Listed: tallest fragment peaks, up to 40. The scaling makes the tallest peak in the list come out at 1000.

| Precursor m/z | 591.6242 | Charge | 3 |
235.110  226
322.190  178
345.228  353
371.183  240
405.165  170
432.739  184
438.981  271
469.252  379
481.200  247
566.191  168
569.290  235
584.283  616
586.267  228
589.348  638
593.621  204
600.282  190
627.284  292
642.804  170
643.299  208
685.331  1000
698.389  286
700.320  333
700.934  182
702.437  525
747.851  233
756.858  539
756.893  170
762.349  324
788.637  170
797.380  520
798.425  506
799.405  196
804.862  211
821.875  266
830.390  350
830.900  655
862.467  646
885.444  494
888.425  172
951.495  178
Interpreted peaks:
| m/z | ion |
|---|---|
| 322.190 | y(2) |
| 469.252 | y(3) |
| 584.283 | y(4) |
| 685.331 | y(5) |
| 798.425 | y(6) |
| 885.444 | y(7) |
| 642.804 | y(10)++ |
| 700.320 | y(11)++ |
| 756.858 | y(12)++ |
| 830.390 | y(13)++ |
| 371.183 | b(6)++ |
| 888.425 | b(7) |
| 747.851 | y(12)-H2O++ |
| 821.875 | y(13)-NH3++ |
| 235.110 | int FS |
| 830.900 | y(13)++ isotope |
Shortlist: {"LFLDHDFSLTDFFR": "99%"}
Modifications: none
Elemental formula: C85H117N19O23
Calculated monoisotopic mass: 1771.8570 Da
Share of listed intensity explained: 48%
Observed mass: 1771.851 Da
Order taken from the database: H5-D6, F13-R14

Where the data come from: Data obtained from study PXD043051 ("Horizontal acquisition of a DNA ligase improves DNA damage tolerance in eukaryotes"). The sample comes from Adineta vaga. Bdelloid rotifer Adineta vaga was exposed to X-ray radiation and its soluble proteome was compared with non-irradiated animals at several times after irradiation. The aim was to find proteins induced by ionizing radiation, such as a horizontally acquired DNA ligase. Experimental condition: material: whole animal soluble protein extract. The protease here was trypsin. Spectra from timsTOF Pro.